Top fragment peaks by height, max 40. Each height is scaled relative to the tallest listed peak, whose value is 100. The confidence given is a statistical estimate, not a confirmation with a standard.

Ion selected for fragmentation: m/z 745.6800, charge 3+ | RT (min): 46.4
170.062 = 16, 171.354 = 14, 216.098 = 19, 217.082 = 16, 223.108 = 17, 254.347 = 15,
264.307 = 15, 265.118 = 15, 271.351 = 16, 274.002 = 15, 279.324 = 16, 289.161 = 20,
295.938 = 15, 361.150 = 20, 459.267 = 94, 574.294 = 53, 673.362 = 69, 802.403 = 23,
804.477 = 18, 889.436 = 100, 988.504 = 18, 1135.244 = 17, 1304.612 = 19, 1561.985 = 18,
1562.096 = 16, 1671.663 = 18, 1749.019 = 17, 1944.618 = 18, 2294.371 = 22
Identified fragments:
- y_8, 889.436
- y_4, 459.267
- y_6, 673.362
- y_5, 574.294
- y_7, 802.403
- b_3-H2O, 361.150
- y_2, 289.161
- y_12, 1304.612
- int. SQ, 216.098
- y_9, 988.504
- a_2, 223.108
- int. SE, 217.082
Shortlist:
* YSQLQSSHDSNVSEVDGLRN [high, 90%]
Mass error: -0.8 ppm; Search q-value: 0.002; Specificity: one end was not made by the enzyme; Order not shown by the fragments: Y1-H8, D9-N11, G17-L18, R19-N20

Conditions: Digestion: trypsin. What were the spectra measured on? Q Exactive.